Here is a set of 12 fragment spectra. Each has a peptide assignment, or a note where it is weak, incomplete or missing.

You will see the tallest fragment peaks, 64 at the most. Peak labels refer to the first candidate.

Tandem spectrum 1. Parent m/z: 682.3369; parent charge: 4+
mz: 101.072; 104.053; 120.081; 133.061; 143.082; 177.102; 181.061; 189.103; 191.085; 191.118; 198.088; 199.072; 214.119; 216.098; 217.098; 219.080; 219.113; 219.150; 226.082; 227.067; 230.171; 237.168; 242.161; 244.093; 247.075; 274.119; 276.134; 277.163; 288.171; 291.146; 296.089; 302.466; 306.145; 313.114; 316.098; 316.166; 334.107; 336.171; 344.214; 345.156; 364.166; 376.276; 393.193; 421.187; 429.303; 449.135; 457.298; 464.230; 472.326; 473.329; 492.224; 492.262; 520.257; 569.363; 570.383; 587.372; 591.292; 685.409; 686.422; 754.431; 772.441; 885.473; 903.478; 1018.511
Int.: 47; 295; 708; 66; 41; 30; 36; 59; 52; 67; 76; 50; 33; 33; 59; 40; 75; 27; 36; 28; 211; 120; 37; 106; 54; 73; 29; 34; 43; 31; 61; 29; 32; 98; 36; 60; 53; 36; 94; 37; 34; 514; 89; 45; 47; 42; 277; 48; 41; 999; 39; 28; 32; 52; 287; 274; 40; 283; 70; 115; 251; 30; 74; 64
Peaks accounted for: 101.072 (Q immonium), 104.053 (M immonium), 120.081 (F immonium), 191.085 (SM-CO internal), 191.118 (AF-CO internal), 198.088 (QS-H2O internal), 214.119 (VN internal), 216.098 (QS internal), 219.080 (SM internal), 219.113 (AF internal), 230.171 (tag ion), 237.168 (y2++), 244.093 (DQ internal), 247.075 (MD internal), 276.134 (FAG internal), 306.145 (SAF internal), 316.098 (DSM-H2O internal), 334.107 (DSM internal), 344.214 (b1), 376.276 (y1), 429.303 (a2), 449.135 (DSMD internal), 457.298 (b2), 473.329 (y2), 569.363 (y3-H2O), 570.383 (b3), 587.372 (y3), 685.409 (b4), 686.422 (b4 iso1), 754.431 (b5-H2O), 772.441 (b5), 885.473 (b6-H2O), 903.478 (b6), 1018.511 (b7)
Proposed peptides:
1. [TMT6plex]-NLIDSMDQSAFAGFS[Phospho]FVNPK[TMT6plex] (about even)
2. [TMT6plex]-NLIDSMDQS[Phospho]AFAGFSFVNPK[TMT6plex] (about even)
The site of the modification is ambiguous.

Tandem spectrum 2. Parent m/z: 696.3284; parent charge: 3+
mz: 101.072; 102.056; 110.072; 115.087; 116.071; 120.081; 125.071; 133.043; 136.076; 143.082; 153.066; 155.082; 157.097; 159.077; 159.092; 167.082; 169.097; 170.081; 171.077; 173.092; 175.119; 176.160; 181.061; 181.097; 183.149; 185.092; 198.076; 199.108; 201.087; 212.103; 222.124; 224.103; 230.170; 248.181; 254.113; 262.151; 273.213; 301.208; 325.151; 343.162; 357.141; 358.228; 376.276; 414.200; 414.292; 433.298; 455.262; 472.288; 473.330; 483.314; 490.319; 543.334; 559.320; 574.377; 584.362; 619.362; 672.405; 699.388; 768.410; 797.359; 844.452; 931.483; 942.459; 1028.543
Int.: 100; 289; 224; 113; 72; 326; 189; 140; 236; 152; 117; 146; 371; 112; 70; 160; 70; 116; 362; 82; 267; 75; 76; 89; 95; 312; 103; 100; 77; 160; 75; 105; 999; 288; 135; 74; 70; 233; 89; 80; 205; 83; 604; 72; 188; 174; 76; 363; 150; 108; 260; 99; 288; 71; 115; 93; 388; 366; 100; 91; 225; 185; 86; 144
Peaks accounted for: none
Proposed peptides: unknown

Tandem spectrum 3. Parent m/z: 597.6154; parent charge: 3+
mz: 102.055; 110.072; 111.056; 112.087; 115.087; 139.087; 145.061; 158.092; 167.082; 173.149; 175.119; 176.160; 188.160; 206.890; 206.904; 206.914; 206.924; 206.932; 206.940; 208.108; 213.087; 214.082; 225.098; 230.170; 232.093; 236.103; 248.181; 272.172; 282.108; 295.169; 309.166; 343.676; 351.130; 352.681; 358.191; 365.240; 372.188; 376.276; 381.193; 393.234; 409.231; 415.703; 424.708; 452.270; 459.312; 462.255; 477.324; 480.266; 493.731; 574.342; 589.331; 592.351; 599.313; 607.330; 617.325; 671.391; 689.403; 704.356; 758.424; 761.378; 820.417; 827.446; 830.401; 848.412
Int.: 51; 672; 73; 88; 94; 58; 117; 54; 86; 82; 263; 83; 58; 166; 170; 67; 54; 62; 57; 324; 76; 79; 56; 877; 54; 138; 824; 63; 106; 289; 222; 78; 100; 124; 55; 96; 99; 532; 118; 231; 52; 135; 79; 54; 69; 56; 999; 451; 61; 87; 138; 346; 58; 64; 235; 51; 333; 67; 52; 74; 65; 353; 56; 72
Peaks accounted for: 110.072 (H immonium), 145.061 (SG internal), 213.087 (PD internal), 214.082 (SGS-H2O internal), 225.098 (SH internal), 230.170 (tag ion), 232.093 (SGS internal), 309.166 (b3++), 343.676 (b4-H2O++), 352.681 (b4++), 365.240 (a1), 372.188 (b5-H2O++), 376.276 (y1), 381.193 (b5++), 393.234 (b1), 415.703 (b6-H2O++), 424.708 (b6++), 452.270 (a2), 459.312 (y2-H2O), 462.255 (b2-H2O), 477.324 (y2), 480.266 (b2), 574.342 (y3-H2O), 589.331 (a3), 592.351 (y3), 599.313 (b3-H2O), 617.325 (b3), 671.391 (y4-H2O), 689.403 (y4), 704.356 (b4), 758.424 (y5-H3PO4), 761.378 (b5), 820.417 (a6), 830.401 (b6-H2O), 848.412 (b6)
Proposed peptides:
1. [TMT6plex]-YSHSGSSS[Phospho]PDTK[TMT6plex] (highly likely)
2. [TMT6plex]-YSHSGSS[Phospho]SPDTK[TMT6plex] (less likely)
The site of the modification is ambiguous.

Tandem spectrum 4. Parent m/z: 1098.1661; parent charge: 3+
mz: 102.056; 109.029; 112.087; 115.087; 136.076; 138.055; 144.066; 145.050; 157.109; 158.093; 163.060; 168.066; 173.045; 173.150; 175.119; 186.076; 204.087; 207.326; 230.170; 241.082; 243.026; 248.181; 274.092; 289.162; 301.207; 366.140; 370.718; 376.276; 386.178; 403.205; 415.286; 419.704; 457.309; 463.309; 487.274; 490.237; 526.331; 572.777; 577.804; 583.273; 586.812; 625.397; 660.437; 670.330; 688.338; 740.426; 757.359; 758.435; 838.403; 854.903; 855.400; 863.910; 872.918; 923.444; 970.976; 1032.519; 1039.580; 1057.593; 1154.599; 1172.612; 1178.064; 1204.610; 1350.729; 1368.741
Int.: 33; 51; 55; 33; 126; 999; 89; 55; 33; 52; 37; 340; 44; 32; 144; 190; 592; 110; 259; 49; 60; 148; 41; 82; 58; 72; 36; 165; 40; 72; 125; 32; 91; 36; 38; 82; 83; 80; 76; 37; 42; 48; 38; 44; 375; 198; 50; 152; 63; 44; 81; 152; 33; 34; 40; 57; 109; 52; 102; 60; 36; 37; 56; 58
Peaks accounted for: none
Proposed peptides: unassigned

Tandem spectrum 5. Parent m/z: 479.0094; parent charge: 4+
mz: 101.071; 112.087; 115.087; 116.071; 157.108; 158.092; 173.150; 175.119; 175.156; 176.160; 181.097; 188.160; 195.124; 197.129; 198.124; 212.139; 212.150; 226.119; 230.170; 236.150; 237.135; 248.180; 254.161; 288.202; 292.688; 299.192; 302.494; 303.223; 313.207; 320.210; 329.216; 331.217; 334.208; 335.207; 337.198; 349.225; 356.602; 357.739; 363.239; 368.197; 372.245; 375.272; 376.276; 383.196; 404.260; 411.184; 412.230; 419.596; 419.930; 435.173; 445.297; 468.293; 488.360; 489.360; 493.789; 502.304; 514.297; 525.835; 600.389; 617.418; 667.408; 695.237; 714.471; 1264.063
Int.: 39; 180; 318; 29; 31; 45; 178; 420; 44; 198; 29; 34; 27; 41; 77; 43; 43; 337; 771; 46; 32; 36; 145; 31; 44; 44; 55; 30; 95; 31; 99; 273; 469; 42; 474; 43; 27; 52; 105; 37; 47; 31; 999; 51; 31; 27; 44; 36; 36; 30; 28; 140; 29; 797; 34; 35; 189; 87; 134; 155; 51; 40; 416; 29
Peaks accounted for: 101.071 (Q immonium), 112.087 (R-NH3 immonium), 198.124 (PQ-CO internal), 226.119 (PQ internal), 230.170 (tag ion), 254.161 (PR internal), 292.688 (b3++), 303.223 (a1), 331.217 (b1), 334.208 (b4-H3PO4++), 349.225 (y4-NH3++), 357.739 (y4++), 376.276 (y1), 383.196 (b4++), 435.173 (PRT[Phospho] internal), 489.360 (y2), 525.835 (y7-H3PO4++), 600.389 (y3-NH3), 617.418 (y3), 667.408 (b4-H3PO4), 714.471 (y4)
Proposed peptides:
1. [TMT6plex]-TPRT[Phospho]PRT[Phospho]PQLK[TMT6plex] (highly likely)

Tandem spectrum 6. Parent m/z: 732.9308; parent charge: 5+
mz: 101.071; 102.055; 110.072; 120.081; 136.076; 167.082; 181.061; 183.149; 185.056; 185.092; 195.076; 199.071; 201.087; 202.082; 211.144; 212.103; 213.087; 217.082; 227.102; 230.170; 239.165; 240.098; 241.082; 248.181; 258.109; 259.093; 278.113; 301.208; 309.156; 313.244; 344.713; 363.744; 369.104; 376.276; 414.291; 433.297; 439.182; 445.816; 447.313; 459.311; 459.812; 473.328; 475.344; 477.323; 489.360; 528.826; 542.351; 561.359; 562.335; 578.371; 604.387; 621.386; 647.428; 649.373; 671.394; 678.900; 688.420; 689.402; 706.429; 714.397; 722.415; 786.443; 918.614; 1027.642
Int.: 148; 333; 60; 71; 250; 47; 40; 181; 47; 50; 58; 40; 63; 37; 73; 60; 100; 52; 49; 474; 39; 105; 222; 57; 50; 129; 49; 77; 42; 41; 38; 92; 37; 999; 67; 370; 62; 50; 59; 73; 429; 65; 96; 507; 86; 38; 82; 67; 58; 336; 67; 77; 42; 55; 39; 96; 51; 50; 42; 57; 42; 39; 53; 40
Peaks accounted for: none
Proposed peptides: not identified

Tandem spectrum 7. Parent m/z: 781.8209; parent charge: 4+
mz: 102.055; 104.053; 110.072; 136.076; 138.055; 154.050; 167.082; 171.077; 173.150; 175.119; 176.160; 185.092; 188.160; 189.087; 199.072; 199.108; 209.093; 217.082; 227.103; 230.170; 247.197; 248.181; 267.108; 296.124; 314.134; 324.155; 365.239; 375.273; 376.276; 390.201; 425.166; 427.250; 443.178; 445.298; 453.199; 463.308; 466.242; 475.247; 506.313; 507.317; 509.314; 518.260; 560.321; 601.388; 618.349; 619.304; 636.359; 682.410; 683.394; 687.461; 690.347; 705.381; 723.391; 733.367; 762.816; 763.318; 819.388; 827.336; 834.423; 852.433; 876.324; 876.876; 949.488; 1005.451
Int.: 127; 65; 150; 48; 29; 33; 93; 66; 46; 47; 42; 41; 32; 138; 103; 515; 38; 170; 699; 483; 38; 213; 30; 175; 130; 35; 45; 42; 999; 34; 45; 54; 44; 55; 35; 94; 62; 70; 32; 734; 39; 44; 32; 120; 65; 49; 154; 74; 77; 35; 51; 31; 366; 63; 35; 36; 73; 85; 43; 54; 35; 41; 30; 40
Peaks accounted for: 102.055 (E immonium), 104.053 (M immonium), 110.072 (H immonium), 189.087 (ES-CO internal), 199.072 (ES-H2O internal), 199.108 (PE-CO internal), 209.093 (PE-H2O internal), 217.082 (ES internal), 227.103 (PE internal), 230.170 (tag ion), 267.108 (HE internal), 296.124 (PES-H2O internal), 314.134 (PES internal), 324.155 (PEP internal), 376.276 (y1), 390.201 (b1), 443.178 (EPES internal), 453.199 (PEPE internal), 466.242 (y6-H2O++), 475.247 (y6++), 507.317 (y2), 518.260 (b2), 618.349 (y3-H2O), 619.304 (b3), 636.359 (y3), 690.347 (b4), 705.381 (y4-H2O), 723.391 (y4), 819.388 (b5), 834.423 (y5-H2O), 852.433 (y5), 876.324 (b13-H3PO4++), 949.488 (y6), 1005.451 (b7)
Proposed peptides:
1. [TMT6plex]-C[Carbamidomethyl]QTAEADS[Phospho]ES[Phospho]DHEVPEPESEMK[TMT6plex] at M+1 (almost certain)

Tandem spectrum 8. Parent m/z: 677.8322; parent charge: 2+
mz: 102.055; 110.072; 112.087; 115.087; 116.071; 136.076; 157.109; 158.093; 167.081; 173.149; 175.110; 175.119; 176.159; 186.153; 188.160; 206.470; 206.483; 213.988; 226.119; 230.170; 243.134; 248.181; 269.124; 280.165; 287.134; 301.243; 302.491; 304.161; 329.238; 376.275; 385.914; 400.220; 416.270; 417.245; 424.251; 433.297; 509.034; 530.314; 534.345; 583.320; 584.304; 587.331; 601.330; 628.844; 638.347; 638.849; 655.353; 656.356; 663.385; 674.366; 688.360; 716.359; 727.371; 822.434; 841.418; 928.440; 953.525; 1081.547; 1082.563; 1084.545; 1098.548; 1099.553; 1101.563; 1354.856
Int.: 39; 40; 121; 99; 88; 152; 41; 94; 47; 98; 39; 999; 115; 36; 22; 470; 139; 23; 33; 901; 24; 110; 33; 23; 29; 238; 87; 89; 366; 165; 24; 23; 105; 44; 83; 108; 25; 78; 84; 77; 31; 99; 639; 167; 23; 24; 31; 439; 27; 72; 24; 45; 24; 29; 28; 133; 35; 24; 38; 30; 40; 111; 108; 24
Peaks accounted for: 102.055 (E immonium), 112.087 (R-NH3 immonium), 157.109 (y1-H2O), 158.093 (y1-NH3), 175.119 (y1), 230.170 (tag ion), 243.134 (LE internal), 287.134 (y2-NH3), 301.243 (a1), 304.161 (y2), 329.238 (b1), 400.220 (y3-NH3), 416.270 (b2), 417.245 (y3), 530.314 (b3), 583.320 (y5-H2O), 584.304 (y5-NH3), 587.331 (b4), 601.330 (y5), 628.844 (parent-H3PO4++), 656.356 (b5-H3PO4), 727.371 (y7-H3PO4), 841.418 (y8-H3PO4), 928.440 (y9-H3PO4), 953.525 (b8-H3PO4), 1082.563 (b9-H3PO4)
Proposed peptides:
1. [TMT6plex]-VSNGS[Phospho]PSLER (almost certain)

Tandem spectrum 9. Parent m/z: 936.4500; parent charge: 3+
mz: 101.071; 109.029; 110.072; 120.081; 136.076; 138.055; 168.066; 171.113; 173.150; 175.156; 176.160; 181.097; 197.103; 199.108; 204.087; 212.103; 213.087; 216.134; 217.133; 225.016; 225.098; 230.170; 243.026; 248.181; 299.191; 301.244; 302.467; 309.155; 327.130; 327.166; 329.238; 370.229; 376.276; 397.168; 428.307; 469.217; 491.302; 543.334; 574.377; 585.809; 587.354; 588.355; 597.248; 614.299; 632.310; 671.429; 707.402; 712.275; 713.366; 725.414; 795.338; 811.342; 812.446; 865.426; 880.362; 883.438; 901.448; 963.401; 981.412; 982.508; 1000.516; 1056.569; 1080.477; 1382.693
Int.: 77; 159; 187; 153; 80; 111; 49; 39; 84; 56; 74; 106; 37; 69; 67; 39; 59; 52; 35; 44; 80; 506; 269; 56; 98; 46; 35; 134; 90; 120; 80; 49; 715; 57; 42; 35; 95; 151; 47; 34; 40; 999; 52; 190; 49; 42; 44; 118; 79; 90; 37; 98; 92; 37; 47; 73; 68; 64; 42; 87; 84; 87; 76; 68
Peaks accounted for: 101.071 (Q immonium), 110.072 (H immonium), 120.081 (F immonium), 171.113 (PT-CO internal), 181.097 (PT-H2O internal), 197.103 (SH-CO internal), 199.108 (PT internal), 212.103 (NP internal), 213.087 (PD internal), 225.098 (SH internal), 230.170 (tag ion), 309.155 (PTQ-H2O internal), 327.130 (PDN internal), 327.166 (PTQ internal), 370.229 (b2-H3PO4), 376.276 (y1), 397.168 (b1), 469.217 (PFSH internal), 491.302 (y2), 585.809 (y8++), 588.355 (y3), 597.248 (b3), 614.299 (b4-H3PO4), 707.402 (y4-H2O), 712.275 (b4), 713.366 (b5-H3PO4), 725.414 (y4), 811.342 (b5), 812.446 (y5), 880.362 (b6-H2O), 901.448 (b7-H3PO4), 981.412 (b7-H2O), 1000.516 (b8-H3PO4), 1056.569 (y7), 1080.477 (b8-H2O), 1382.693 (y10)
Proposed peptides:
1. [TMT6plex]-S[Phospho]AEDVSTVPTQPDNPFSHPDK[TMT6plex] at M+1 (almost certain)

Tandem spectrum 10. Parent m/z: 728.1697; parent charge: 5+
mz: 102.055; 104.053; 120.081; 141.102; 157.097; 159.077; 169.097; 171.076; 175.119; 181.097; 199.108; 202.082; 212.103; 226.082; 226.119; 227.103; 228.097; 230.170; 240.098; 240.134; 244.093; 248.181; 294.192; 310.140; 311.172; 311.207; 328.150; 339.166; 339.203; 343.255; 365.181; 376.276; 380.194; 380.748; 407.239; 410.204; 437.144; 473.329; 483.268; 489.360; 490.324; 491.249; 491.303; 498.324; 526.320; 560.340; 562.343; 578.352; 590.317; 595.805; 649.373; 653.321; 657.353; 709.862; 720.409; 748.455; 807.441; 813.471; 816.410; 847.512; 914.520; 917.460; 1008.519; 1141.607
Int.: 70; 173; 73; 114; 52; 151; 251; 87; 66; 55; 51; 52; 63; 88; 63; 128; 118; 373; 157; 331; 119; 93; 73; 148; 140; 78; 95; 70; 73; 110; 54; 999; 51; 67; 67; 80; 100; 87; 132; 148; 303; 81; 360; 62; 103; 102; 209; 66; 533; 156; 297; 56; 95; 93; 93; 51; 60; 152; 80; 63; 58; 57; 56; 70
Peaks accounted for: none
Proposed peptides: unknown

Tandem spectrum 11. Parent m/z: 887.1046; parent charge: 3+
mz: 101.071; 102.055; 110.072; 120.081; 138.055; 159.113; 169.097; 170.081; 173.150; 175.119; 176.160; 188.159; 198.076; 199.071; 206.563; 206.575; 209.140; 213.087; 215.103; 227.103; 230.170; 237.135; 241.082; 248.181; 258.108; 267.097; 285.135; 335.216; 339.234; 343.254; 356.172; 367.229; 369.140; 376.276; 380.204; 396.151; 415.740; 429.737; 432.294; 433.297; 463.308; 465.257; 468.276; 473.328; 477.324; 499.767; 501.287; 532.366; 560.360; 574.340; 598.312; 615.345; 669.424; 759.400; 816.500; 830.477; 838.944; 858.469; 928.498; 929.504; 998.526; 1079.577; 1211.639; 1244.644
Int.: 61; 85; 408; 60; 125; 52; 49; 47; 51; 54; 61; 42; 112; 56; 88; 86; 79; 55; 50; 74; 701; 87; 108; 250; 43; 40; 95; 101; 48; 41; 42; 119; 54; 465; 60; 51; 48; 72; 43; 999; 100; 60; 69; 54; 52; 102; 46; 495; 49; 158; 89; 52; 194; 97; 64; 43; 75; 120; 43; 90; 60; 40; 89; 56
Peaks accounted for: none
Proposed peptides: not identified

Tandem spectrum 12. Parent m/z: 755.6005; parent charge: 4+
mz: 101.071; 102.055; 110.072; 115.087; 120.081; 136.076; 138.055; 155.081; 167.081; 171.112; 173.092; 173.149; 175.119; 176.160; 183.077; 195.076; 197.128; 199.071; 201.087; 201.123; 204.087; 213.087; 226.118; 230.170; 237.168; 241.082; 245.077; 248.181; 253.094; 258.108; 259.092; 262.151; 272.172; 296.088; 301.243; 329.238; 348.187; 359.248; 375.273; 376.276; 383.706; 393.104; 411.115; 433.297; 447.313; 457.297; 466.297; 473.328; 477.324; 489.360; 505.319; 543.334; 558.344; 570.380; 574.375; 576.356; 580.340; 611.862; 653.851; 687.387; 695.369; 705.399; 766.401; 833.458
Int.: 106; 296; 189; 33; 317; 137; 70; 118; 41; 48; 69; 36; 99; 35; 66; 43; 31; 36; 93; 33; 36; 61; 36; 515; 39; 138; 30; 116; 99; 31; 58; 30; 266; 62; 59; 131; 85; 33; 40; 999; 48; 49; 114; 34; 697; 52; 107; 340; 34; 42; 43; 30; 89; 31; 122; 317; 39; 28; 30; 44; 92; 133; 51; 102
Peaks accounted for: none
Proposed peptides: none found

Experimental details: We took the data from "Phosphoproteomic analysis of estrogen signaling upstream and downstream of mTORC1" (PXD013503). Source species: Homo sapiens. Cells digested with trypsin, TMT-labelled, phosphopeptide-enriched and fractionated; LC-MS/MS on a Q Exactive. Instrument for these spectra: Q Exactive.